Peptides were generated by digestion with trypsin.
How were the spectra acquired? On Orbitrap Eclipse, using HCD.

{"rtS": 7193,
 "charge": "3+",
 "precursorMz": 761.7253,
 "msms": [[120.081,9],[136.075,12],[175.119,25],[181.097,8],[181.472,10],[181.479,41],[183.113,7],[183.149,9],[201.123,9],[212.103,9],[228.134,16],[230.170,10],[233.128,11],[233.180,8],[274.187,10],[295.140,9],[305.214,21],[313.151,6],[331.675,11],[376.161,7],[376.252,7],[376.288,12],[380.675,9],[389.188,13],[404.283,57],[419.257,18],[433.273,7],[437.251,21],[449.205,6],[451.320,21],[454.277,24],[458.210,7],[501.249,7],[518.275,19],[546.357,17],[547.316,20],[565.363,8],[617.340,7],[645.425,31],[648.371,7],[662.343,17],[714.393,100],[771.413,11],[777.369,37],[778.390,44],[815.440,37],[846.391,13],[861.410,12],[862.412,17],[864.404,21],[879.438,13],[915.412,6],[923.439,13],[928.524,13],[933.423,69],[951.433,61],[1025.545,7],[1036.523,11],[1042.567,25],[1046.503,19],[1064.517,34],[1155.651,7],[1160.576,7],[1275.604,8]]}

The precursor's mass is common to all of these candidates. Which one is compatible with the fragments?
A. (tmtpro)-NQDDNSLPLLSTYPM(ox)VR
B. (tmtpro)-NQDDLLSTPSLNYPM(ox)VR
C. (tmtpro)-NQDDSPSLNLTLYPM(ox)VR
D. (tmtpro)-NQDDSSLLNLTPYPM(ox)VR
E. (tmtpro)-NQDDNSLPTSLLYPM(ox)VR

D, peptide (tmtpro)-NQDDSSLLNLTPYPM(ox)VR. b and y ions matched to peaks: 7 for A, 7 for B, 9 for C, 12 for D and 7 for E.

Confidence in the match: very strong, 99%
Marked peaks: 136.075 -> Imm-Y; 175.119 -> y1; 274.187 -> y2; 305.214 -> whole tag; 419.257 -> b1; 454.277 -> y4-CH4SO; 501.249 -> y4-NH3; 518.275 -> y4; 547.316 -> b2; 617.340 -> y5-CH4SO; 662.343 -> b3; 714.393 -> y6-CH4SO; 777.369 -> b4; 778.390 -> y6; 815.440 -> y7-CH4SO; 846.391 -> b5-H2O; 862.412 -> y7-NH3; 864.404 -> b5; 879.438 -> y7; 923.439 -> a6; 928.524 -> y8-CH4SO; 933.423 -> b6-H2O; 951.433 -> b6; 1036.523 -> a7; 1042.567 -> y9-CH4SO; 1046.503 -> b7-H2O; 1064.517 -> b7; 1155.651 -> y10-CH4SO; 1160.576 -> b8-NH3